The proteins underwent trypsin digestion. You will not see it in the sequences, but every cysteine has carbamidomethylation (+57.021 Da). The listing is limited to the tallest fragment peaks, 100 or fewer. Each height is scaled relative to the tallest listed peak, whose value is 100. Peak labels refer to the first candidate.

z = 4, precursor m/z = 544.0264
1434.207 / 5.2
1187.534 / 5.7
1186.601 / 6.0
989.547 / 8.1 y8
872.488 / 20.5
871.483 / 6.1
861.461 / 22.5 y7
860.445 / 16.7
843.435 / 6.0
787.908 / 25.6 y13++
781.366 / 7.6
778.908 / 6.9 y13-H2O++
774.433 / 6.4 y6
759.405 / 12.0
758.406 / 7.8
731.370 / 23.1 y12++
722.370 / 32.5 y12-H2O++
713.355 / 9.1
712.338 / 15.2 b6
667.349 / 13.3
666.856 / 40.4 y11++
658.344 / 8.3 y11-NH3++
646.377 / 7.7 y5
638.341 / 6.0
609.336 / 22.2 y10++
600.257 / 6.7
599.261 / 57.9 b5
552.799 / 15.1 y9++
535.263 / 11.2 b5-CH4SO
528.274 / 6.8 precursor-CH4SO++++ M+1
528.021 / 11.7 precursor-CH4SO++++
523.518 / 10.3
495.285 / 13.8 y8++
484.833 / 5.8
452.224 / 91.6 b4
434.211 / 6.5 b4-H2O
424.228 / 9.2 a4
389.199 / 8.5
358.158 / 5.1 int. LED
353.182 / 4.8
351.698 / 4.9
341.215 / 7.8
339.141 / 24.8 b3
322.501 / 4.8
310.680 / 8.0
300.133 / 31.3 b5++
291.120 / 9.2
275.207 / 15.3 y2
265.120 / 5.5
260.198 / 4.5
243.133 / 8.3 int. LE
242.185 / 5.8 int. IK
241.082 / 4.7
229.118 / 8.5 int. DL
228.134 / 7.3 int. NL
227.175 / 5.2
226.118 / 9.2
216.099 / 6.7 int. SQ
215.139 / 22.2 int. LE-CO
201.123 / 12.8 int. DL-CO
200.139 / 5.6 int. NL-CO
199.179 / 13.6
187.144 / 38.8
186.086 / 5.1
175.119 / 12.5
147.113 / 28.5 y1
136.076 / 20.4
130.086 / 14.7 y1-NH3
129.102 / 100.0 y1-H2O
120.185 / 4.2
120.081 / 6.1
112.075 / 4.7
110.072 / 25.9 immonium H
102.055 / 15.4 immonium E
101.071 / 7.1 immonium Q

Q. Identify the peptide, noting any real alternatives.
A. HSNLM[+15.9949]LEDLDKSQEEIKK
Confidence: 99%

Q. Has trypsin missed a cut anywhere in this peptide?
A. 2 found, after K11 and K17.

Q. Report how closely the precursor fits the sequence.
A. Computed m/z 544.0256, giving +1.5 ppm error.

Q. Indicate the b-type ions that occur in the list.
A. b3, b4, b5 and b6.

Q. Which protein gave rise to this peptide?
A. Protein 4.1 (Epb41, P48193), residues 657 to 674.